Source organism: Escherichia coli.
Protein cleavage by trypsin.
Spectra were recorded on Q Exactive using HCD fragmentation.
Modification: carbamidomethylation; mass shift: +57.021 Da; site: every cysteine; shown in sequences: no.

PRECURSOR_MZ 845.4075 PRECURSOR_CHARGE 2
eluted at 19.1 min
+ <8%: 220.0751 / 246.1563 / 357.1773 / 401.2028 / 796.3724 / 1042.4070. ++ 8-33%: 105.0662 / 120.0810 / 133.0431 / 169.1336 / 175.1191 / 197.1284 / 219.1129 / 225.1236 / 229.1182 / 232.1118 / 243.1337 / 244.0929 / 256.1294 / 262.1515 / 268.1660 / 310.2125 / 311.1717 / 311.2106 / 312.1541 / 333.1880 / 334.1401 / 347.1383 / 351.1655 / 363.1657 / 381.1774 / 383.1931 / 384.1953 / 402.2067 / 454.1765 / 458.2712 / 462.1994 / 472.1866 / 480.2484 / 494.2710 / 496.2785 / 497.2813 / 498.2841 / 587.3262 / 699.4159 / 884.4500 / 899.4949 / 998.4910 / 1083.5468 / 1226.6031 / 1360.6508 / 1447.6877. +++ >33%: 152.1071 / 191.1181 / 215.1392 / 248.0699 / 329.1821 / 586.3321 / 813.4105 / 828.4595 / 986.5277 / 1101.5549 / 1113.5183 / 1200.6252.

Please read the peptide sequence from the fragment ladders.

For the precursor at m/z 845.4075 in charge state 2+, the neutral mass is 1688.800 Da.

y series, C-terminal end first, starting from the mass of water plus a proton (19.018):
y1 175.1191: +156.1013 = R
y2 262.1515: +87.0324 = S
y3 333.1880: +71.0365 = A
y5 586.3321: +253.1441 = a gap, perhaps P + R
y6 699.4159: +113.0838 = L/I
y7 828.4595: +129.0436 = E
y8 899.4949: +71.0354 = A
y9 986.5277: +87.0328 = S
y10 1101.5549: +115.0272 = D
y11 1200.6252: +99.0703 = V
y12 1360.6508: +160.0256 = C(+57.02)
y13 1447.6877: +87.0369 = S
How far from the last y ion to MH+? 242.12 = a gap, perhaps E + L/I, or K + N, or N + Q

That gives {242.12}SCVDSAEL{253.1441}ASR; these steps do not settle the rest. Each L may be isoleucine.

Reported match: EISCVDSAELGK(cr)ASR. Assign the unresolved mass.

The gap of 242.12 is EI, calculated 242.127.
The gap of 253.1441 is GK(cr), calculated 253.143.
Calculated mass 1688.804 Da; observed 1688.800 Da.

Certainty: 99%
What each peak is: C(cam) immonium (133.0431) | y1 (175.1191) | a2 (215.1392) | b2-H2O (225.1236) | b2 (243.1337) | y2 (262.1515) | b3-H2O (312.1541) | y3 (333.1880) | int. SCV (347.1383) | int. SAEL (401.2028) | b4-H2O (472.1866) | int. ELGK(cr) (496.2785) | y5 (586.3321) | y6 (699.4159) | y7 (828.4595) | y8 (899.4949) | y9 (986.5277) | y10-H2O (1083.5468) | y10 (1101.5549) | y11 (1200.6252) | y12 (1360.6508) | y13 (1447.6877)